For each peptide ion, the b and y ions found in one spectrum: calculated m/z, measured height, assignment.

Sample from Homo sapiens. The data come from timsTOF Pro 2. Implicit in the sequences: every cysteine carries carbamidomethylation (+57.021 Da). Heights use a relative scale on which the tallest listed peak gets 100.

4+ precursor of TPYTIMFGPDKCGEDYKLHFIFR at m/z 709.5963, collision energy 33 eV
322.187 24 y2
360.203 81 y5^2
362.171 56 b3
416.745 29 y6^2
435.271 20 y3
463.219 22 b4
480.793 31 y7^2
562.324 100 y8^2
576.303 9 b5
582.340 52 y4
619.838 54 y9^2
684.359 48 y10^2
707.343 25 b6
712.870 68 y11^2
719.399 52 y5
792.885 20 y12^2
832.483 25 y6
856.932 14 y13^2
960.578 35 y7
962.972 38 y15^2
991.483 37 y16^2
1065.017 38 y17^2
1123.513 41 b10
1123.641 21 y8
1130.537 50 y18^2
1238.668 30 y9

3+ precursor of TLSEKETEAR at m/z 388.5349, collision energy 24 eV
246.156 27 y2
367.196 16 y6^2
375.199 42 y3
475.233 39 y8^2
476.246 99 y4
605.289 100 y5
733.384 34 y6
862.427 16 y7

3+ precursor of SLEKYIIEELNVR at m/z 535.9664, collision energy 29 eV
274.187 82 y2
388.230 65 y3
458.261 21 b4
501.314 64 y4
621.324 55 b5
630.357 42 y5
638.867 65 y10^2
716.390 100 b12^2
734.408 46 b6
759.400 42 y6
847.492 20 b7
872.484 26 y7
976.535 34 b8
1148.631 21 y9
1276.726 26 y10